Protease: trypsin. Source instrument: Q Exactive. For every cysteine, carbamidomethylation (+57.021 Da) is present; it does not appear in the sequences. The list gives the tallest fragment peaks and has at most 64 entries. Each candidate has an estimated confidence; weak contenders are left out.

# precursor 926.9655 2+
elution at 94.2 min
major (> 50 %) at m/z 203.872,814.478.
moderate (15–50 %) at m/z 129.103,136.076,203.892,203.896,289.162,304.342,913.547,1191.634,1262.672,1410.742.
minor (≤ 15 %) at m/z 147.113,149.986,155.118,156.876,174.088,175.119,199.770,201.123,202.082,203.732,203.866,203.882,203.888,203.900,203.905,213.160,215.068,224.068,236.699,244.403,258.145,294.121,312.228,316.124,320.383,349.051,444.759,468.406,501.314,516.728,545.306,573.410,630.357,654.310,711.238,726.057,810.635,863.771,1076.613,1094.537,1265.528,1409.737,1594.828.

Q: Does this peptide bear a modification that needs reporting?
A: Modifications to report: none.

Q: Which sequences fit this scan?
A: NSGGQFADYVALELVGGR
How sure: very strong
Runners-up: nothing close

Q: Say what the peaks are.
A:
m/z 136.076: immonium Y
m/z 174.088: a(2)
m/z 175.119: y(1)
m/z 202.082: b(2)
m/z 289.162: y(3)
m/z 316.124: b(4)
m/z 501.314: y(5)
m/z 630.357: y(6)
m/z 814.478: y(8)
m/z 913.547: y(9)
m/z 1076.613: y(10)
m/z 1191.634: y(11)
m/z 1262.672: y(12)
m/z 1409.737: y(13)
m/z 1594.828: y(15)

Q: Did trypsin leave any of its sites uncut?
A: None.